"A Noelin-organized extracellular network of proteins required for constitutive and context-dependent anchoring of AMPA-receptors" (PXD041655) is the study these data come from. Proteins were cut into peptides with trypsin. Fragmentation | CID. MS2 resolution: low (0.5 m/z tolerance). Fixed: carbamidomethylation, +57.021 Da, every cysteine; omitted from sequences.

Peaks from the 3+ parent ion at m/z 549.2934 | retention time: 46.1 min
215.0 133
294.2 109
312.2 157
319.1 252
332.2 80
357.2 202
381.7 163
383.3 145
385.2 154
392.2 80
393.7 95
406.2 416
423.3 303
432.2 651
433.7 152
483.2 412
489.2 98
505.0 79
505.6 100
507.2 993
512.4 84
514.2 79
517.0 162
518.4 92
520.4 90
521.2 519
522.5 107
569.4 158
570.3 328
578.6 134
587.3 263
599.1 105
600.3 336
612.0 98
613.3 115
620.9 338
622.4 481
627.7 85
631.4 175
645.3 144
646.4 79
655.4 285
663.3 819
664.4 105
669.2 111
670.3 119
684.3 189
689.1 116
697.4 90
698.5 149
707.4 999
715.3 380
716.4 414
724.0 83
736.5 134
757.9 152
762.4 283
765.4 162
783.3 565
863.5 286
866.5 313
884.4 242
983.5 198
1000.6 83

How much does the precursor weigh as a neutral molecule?
It is 1644.858 Da, since (m/z − 1.00728) × 3 gives that value.

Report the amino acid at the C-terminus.
Residue: arginine (R).

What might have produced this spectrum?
{"LTGISDPVTVK(+27.99)TSGSR": "90%"}

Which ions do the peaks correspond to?
507.2 -> y5, 663.3 -> y6, 432.2 -> y8²⁺, 783.3 -> b8, 406.2 -> y4, 716.4 -> y14²⁺, 483.2 -> b10-H2O²⁺, 620.9 -> b12²⁺, 570.3 -> b11²⁺, 866.5 -> b9-H2O, 863.5 -> y8, 655.4 -> b13-H2O²⁺, 762.4 -> y7, 587.3 -> b6, 319.1 -> y3, 884.4 -> b9, 357.2 -> a4, 983.5 -> b10, 684.3 -> b7, 631.4 -> y12²⁺, 381.7 -> y7²⁺, 765.4 -> b8-H2O, 385.2 -> b4, 433.7 -> b9-H2O²⁺, 383.3 -> b8-H2O²⁺, 645.3 -> y6-H2O, 736.5 -> b15²⁺, 215.0 -> b2, 489.2 -> y5-H2O, 332.2 -> y6²⁺, 392.2 -> b8²⁺ or y11³⁺, 646.4 -> y6-H2O 13C

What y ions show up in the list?
y3, y4, y5, y6, y7, y8, y12 and y14.

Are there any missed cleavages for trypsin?
There are none.

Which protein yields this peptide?
Noelin (Olfm1, O88998, Mus musculus), residues 230 to 245 (shared; other genes: 1).

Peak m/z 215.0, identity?
The m/z 215.0 peak is b2, meaning the first 2 residues (LT), charge 1+.